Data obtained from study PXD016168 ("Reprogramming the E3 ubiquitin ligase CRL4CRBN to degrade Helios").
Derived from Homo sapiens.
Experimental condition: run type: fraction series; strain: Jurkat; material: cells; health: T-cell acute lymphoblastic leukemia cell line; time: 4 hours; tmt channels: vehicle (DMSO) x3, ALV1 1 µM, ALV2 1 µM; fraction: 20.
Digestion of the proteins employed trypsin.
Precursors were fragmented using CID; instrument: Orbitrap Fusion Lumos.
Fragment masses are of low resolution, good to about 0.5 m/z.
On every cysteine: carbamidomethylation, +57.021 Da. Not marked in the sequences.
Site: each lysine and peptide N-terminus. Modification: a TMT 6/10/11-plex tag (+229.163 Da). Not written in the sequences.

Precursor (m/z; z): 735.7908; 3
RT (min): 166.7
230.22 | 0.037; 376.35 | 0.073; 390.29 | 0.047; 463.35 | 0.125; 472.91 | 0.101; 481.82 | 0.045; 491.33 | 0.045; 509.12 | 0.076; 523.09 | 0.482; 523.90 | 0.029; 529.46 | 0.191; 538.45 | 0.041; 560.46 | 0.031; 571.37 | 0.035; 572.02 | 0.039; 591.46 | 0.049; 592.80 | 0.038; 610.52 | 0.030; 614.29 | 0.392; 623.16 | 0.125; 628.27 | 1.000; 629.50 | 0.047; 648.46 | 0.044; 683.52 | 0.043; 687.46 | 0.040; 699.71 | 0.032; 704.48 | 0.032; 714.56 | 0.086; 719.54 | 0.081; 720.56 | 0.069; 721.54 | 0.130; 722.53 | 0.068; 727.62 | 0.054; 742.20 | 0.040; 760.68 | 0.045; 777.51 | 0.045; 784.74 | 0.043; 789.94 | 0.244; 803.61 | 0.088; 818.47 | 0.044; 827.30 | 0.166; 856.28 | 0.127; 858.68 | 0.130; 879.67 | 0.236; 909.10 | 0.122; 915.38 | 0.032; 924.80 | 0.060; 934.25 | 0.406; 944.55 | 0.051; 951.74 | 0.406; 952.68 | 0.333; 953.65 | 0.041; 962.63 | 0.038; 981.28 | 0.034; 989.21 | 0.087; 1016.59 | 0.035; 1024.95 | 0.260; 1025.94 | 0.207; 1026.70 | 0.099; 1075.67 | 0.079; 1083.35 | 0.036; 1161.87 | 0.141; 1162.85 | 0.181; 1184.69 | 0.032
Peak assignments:
951.74: y(9)
1161.87: y(11)
390.29: b(1)
491.33: b(2)
687.46: b(4)
523.09: b(5) 2+
789.94: b(10) 2+
610.52: y(6)-H2O
879.67: b(12)-H2O 2+
463.35: a(2)
560.46: a(3)
628.27: y(6) or b(7) 2+
Rank 1: CTPVKPIPIIPTALAR [95%]
From protein: SCL-interrupting locus protein (STIL, Q15468) | Position in protein: 201-216 | Taxon: Homo sapiens